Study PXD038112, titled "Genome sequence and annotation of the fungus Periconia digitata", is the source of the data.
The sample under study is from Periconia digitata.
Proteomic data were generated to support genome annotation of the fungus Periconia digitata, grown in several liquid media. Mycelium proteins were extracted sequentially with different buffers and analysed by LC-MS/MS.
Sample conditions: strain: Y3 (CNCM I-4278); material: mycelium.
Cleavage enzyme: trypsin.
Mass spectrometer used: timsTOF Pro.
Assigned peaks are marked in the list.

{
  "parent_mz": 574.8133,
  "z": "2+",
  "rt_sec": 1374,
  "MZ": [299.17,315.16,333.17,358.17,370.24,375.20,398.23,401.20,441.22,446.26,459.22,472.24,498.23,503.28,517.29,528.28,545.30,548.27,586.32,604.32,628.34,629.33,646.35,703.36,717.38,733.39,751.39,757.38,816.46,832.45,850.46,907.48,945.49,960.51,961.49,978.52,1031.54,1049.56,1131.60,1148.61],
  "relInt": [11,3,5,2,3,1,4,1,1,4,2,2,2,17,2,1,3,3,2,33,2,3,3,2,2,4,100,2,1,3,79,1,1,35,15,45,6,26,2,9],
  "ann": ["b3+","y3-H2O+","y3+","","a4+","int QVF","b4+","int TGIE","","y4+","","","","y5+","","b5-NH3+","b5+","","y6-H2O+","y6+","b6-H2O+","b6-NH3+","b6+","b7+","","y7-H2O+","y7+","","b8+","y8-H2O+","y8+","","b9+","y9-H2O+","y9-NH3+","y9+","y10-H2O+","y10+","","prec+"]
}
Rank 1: VAQVFTGIEGK
P(correct): 0.99
Modified residues: none
Precursor mass error: -10.2 ppm
Intensity explained: 95%
Observed mass: 1147.612 Da
Order not shown by the fragments: G10-K11